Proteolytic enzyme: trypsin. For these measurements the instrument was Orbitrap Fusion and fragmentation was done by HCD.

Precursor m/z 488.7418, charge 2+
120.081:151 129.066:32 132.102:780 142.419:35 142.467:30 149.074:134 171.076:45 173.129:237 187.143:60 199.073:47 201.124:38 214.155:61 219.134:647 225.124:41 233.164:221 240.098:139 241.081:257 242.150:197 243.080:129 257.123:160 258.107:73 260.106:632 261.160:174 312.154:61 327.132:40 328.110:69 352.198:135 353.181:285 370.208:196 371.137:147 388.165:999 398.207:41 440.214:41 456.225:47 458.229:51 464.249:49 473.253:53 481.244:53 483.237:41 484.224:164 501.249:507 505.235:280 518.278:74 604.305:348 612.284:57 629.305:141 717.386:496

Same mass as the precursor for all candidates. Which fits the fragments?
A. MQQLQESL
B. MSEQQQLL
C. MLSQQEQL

Select A (MQQLQESL).

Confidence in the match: 99%
Matched peaks:
mz,ion
132.102,y(1)
219.134,y(2)
260.106,b(2)
388.165,b(3)
501.249,b(4)
629.305,b(5)
201.124,y(2)-H2O
458.229,y(4)-H2O
243.080,b(2)-NH3
371.137,b(3)-NH3
483.237,b(4)-H2O
484.224,b(4)-NH3
612.284,b(5)-NH3
473.253,a(4)
214.155,internal-QL-CO
240.098,internal-QE-H2O
242.150,internal-QL
257.123,internal-QQ
258.107,internal-QE
370.208,internal-QQL